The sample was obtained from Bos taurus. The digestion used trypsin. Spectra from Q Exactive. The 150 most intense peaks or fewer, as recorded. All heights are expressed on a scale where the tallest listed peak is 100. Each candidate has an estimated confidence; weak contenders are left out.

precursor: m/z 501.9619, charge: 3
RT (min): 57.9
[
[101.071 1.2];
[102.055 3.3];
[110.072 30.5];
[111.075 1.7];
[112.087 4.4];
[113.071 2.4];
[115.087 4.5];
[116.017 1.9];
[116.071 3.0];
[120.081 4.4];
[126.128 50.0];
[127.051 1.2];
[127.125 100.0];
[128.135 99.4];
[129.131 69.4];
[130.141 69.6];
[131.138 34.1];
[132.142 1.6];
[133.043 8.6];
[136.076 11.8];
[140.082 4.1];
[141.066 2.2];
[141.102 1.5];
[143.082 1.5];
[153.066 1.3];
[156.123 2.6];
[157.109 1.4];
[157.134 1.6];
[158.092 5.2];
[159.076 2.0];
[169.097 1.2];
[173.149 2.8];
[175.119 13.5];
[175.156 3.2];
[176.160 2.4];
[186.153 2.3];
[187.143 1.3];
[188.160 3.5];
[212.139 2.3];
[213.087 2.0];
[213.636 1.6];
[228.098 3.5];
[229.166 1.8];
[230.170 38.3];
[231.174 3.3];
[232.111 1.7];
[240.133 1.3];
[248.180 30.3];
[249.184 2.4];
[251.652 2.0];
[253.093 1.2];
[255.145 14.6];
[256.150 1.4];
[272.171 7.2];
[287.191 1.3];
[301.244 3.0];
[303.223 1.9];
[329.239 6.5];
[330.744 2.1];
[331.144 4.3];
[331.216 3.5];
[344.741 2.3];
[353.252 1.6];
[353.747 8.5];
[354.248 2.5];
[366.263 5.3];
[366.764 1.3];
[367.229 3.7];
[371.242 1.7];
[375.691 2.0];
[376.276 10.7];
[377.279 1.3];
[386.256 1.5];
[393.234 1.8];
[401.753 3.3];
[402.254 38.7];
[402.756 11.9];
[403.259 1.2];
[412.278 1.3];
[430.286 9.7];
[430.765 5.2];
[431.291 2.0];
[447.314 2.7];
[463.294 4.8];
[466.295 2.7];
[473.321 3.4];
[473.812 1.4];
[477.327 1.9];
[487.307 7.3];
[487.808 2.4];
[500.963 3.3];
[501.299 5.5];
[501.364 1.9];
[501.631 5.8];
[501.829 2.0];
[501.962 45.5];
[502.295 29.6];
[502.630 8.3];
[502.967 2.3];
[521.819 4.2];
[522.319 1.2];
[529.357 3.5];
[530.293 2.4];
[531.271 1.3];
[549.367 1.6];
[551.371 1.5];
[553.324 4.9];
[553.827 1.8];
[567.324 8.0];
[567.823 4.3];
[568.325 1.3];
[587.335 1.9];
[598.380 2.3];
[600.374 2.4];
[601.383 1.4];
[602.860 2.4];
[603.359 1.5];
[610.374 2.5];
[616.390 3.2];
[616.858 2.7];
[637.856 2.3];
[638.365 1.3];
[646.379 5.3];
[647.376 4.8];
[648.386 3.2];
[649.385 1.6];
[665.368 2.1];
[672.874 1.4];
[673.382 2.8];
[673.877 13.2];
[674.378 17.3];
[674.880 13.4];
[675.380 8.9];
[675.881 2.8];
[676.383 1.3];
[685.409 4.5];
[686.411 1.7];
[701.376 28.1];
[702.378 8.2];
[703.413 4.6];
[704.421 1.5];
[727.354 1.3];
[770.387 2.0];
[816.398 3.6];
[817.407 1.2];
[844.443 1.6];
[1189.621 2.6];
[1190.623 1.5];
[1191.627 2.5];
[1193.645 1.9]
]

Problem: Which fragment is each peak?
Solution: 175.119 (y(1) +R) | 272.171 (y(2) +P) | 371.242 (y(3) +V) | 531.271 (y(4) +C[+57.0215]) | 701.376 (y(6) +GL) | 816.398 (y(7) +N[+0.9840]) | 587.335 (y(8)++ +K[+229.1629]) | 331.216 (b(1) +[+229.1629]-T) | 344.741 (b(2)++ +K[+229.1629]) | 402.254 (b(3)++ +N[+0.9840]) | 430.765 (b(4)++ +G) | 487.307 (b(5)++ +L) | 567.324 (b(6)++ +C[+57.0215]) | 616.858 (b(7)++ +V) | 157.109 (y(1)-H2O) | 158.092 (y(1)-NH3) | 255.145 (y(2)-NH3) | 303.223 (a(1)) | 501.962 (precursor+++) | 331.144 (internal GLC[+57.0215]) | 112.087 (immonium R-NH3) | 133.043 (immonium C(cam)) | 230.170 (whole tag) | 126.128 (reporter) | 127.125 (reporter) | 128.135 (reporter) | 129.131 (reporter) | 130.141 (reporter) | 131.138 (reporter) | 132.142 (reporter iso1) | 231.174 (whole tag iso1) | 256.150 (y(2)-NH3 iso1) | 402.756 (b(3)++ iso1) | 403.259 (b(3)++ iso2) | 487.808 (b(5)++ iso1) | 502.295 (precursor+++ iso1) | 502.630 (precursor+++ iso2) | 502.967 (precursor+++ iso3) | 567.823 (b(6)++ iso1) | 568.325 (b(6)++ iso2) | 702.378 (y(6) iso1) | 817.407 (y(7) iso1)

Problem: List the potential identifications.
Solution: [+229.1629]-TK[+229.1629]N[+0.9840]GLC[+57.0215]VPR - 0.99

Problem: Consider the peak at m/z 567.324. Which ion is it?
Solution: m/z 567.324 is assigned as b(6)++, that is, the first 6 residues (TKNGLC), charge 2+.